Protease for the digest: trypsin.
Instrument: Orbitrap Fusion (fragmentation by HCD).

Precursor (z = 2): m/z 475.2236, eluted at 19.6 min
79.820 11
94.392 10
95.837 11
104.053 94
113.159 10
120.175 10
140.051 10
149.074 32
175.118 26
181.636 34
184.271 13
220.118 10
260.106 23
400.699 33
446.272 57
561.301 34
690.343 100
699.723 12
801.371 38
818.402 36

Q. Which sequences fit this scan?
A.
1) MQEDSAIR	near certain, 99%

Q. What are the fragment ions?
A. 690.343 y6+, 104.053 immonium M, 446.272 y4+, 801.371 y7-NH3+, 818.402 y7+, 561.301 y5+, 400.699 y7-H2O++, 175.118 y1+, 260.106 b2+